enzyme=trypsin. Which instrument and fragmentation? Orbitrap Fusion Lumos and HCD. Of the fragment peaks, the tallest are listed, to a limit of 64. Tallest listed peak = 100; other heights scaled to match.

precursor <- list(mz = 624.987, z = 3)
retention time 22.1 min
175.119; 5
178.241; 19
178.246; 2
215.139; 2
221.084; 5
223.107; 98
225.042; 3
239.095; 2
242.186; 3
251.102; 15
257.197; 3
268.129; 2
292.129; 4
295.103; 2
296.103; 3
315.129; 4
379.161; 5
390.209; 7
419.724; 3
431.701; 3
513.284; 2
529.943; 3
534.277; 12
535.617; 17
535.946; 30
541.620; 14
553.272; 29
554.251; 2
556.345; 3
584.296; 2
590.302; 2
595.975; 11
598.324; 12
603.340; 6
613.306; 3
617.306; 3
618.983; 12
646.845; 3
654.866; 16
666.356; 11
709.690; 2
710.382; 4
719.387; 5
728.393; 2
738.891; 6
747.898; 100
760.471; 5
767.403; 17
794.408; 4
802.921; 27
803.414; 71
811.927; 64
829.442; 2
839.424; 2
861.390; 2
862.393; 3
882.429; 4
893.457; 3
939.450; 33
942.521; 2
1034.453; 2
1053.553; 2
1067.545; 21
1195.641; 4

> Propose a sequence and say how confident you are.
SYQGELKKGDTIYNTR
Assignment confidence: high

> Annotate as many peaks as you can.
ion	m/z
y13^2+	747.898
a2	223.107
y14-NH3^2+	803.414
y14^2+	811.927
y8	939.450
y4	553.272
y14-H2O^2+	802.921
y9	1067.545
y6	767.403
y11^2+	654.866
b2	251.102
y14^3+	541.620
parent-H2O^3+	618.983
y9^2+	534.277
y10^2+	598.324
y15^3+	595.975
y5	666.356
y3	390.209
y13-H2O^2+	738.891
y1	175.119
y12^2+	719.387
b3	379.161
y7	882.429
y12-H2O^2+	710.382
y10	1195.641
int(YQ)	292.129
int(QGE)	315.129
int(LK)	242.186
int(KK)	257.197
y15^2+	893.457
int(TI)	215.139